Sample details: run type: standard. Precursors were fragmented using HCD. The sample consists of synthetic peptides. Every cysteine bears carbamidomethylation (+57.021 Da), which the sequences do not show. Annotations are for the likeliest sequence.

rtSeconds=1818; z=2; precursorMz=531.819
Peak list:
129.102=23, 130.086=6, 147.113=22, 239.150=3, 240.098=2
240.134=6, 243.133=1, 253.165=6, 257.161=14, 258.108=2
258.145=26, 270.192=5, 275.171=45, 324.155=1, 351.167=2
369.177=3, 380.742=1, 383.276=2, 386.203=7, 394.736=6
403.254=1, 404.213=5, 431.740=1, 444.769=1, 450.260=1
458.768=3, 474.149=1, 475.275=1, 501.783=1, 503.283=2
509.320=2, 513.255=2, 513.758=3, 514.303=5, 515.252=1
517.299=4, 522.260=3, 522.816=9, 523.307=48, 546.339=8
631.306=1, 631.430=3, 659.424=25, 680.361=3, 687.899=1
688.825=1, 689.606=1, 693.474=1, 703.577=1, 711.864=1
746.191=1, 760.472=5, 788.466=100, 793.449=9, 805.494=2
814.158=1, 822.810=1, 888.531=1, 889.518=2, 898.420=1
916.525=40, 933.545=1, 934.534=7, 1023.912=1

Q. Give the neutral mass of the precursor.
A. The value is 1061.623 Da, the product of (m/z − 1.00728) and 2.

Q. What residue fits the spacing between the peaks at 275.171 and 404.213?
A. Here the gap is 129.042, a match for glutamate (E) with its residue mass of 129.043.

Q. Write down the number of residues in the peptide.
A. It contains 8 residues.

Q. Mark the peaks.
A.
mz,ion
147.113,y1 +K
275.171,y2 +Q
404.213,y3 +E
517.299,y4 +I
680.361,y5 +Y
793.449,y6 +L
475.275,y7^2+ +R
270.192,b2 +LR
383.276,b3 +L
546.339,b4 +Y
659.424,b5 +I
788.466,b6 +E
394.736,b6^2+
916.525,b7 +Q
458.768,b7^2+
129.102,y1-H2O
130.086,y1-NH3
257.161,y2-H2O
258.145,y2-NH3
386.203,y3-H2O
253.165,b2-NH3
631.430,a5
760.472,a6
888.531,a7
522.816,precursor-H2O^2+
523.307,precursor-NH3^2+
240.098,internal-EQ-H2O
243.133,internal-IE
258.108,internal-EQ

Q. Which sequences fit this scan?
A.
#1 LRLYIEQK (secure)

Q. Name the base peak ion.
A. The peak at m/z 788.466 is assigned to b6, which represents the first 6 residues (LRLYIE), charge 1+.